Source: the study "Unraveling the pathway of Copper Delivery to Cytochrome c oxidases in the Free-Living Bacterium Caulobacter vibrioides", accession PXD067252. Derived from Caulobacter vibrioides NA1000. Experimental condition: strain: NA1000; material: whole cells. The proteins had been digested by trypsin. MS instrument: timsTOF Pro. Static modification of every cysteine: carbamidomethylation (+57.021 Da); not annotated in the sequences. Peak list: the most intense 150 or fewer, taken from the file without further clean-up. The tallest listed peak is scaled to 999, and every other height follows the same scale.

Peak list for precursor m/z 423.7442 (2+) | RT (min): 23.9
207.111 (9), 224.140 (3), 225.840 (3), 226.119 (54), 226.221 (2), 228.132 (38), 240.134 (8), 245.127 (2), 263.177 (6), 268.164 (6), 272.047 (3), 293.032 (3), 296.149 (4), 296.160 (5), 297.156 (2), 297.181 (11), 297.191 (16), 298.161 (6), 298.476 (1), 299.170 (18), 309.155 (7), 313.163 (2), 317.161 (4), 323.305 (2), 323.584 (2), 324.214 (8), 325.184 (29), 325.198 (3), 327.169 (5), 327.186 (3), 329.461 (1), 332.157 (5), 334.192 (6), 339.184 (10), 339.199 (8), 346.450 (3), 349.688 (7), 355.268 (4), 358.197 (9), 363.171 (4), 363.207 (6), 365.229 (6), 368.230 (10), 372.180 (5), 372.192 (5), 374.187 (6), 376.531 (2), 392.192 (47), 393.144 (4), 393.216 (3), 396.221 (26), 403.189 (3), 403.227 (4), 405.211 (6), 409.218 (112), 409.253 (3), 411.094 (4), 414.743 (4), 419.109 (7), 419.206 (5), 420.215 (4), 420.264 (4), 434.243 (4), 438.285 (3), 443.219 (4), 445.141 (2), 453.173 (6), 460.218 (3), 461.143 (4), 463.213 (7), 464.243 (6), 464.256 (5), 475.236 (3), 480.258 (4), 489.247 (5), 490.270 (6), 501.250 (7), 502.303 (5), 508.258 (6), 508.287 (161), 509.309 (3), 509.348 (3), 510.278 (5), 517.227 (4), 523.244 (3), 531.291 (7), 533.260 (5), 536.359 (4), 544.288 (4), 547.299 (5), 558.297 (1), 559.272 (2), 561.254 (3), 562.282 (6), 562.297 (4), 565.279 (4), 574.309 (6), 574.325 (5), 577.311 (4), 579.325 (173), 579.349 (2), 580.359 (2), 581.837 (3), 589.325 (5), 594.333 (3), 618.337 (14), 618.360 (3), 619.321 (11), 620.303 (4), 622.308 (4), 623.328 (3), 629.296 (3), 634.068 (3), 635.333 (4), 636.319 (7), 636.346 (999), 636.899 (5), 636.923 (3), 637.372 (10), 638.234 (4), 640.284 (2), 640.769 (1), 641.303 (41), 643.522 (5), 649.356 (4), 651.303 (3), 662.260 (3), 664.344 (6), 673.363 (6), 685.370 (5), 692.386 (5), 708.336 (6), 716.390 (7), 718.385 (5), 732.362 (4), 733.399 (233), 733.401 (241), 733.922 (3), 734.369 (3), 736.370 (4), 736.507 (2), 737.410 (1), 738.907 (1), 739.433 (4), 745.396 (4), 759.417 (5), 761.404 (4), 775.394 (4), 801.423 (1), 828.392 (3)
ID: LPGAVAYR
Probability: 0.99
Could also be: n/a
Modifications: none
Precursor error: -2.5 ppm
Explained intensity: 69%
From protein: Zn-dependent hydrolase, glyoxalase II family (CCNA_00483, A0A0H3C6Y7)
Species: Caulobacter vibrioides
Neutral mass: 845.474 Da
Order not shown by the fragments: Y7-R8
Interpreted peaks: 226.12 -> internal PGA, 228.13 -> internal GAV, 268.16 -> b3, 299.17 -> internal GAVA, 325.18 -> internal PGAV, 339.20 -> b4, 392.19 -> y3-NH3, 396.22 -> internal PGAVA, 405.21 -> internal AVAY, 409.22 -> y3, 414.74 -> precursor-H2O^2, 420.26 -> b5-H2O, 508.29 -> y4, 509.31 -> b6, 562.30 -> y5-NH3, 579.33 -> y5, 619.32 -> y6-NH3, 636.35 -> y6, 733.40 -> y7